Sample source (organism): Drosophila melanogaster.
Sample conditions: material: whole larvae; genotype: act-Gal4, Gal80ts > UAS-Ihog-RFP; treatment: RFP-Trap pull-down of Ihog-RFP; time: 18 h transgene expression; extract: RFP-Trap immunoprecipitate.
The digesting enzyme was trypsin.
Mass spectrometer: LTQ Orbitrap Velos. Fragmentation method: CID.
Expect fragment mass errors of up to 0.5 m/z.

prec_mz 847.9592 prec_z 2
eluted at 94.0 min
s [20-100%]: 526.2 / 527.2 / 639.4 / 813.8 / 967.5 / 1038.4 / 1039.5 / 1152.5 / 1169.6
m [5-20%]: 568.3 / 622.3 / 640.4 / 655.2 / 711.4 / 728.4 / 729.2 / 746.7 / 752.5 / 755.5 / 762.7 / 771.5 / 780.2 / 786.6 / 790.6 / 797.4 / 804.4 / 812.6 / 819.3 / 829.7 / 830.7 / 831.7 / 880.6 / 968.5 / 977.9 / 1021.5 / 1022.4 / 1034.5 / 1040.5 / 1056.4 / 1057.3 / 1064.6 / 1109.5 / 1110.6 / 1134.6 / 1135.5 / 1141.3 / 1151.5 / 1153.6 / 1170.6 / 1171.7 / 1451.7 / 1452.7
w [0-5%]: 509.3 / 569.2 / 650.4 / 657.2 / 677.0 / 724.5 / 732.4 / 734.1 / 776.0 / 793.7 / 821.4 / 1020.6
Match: ETLNQAASQLLPNAPK
Match confidence: 0.99
Mods: none | Formula: C73H123N21O25 | Calculated monoisotopic mass: 1693.8999 Da | Intensity explained: 68% | Bonds covered: 8 of 15 | Observed mass: 1693.904 Da
Peak labels: 509.3 -> y5-NH3+, 526.2 -> y5+, 527.2 -> y5+ M+1, 568.3 -> b5-H2O+, 622.3 -> y6-NH3+, 639.4 -> y6+, 657.2 -> b6+, 711.4 -> b7-NH3+, 728.4 -> b7+, 752.5 -> y7+, 797.4 -> b8-H2O+, 880.6 -> y8+, 967.5 -> y9+, 968.5 -> y9+ M+1, 1020.6 -> y10-H2O+, 1021.5 -> y10-NH3+, 1038.4 -> y10+, 1039.5 -> y10+ M+1, 1056.4 -> b10+, 1057.3 -> b10+ M+1, 1109.5 -> y11+, 1110.6 -> y11+ M+1, 1151.5 -> b11-H2O+, 1152.5 -> b11-NH3+, 1153.6 -> b11-NH3+ M+1, 1169.6 -> b11+, 1170.6 -> b11+ M+1, 1451.7 -> b14+, 1452.7 -> b14+ M+1